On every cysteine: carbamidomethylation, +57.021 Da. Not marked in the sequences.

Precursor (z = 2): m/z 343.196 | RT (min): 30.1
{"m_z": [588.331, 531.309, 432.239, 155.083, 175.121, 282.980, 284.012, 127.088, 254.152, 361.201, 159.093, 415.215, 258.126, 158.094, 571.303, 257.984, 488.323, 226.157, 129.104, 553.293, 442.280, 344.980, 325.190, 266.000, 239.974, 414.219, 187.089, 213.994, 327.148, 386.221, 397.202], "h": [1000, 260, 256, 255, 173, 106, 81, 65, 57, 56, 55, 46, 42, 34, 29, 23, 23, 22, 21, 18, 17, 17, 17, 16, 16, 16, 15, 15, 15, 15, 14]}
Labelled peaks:
- y1 +R, 175.121
- y2 +W, 361.201
- y3 +A, 432.239
- y4 +V, 531.309
- y5 +G, 588.331
- b2 +PG, 155.083
- b3 +V, 254.152
- b4 +A, 325.190
- y1-NH3, 158.094
- y3-NH3, 415.215
- y5-NH3, 571.303
- a2, 127.088
- a3, 226.157
- internal-AW, 258.126
- internal-GVAW, 414.219
- immonium W, 159.093
Match: PGVAWR [0.98]
Mods: none
Chemical formula: C32H48N10O7
Theoretical neutral mass: 684.3707 Da
Explained intensity: 85%
Bond coverage: 5 of 5
Species: Homo sapiens

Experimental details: In terms of species, the sample is from Homo sapiens. Proteins were digested with trypsin. Fragmentation was done with HCD.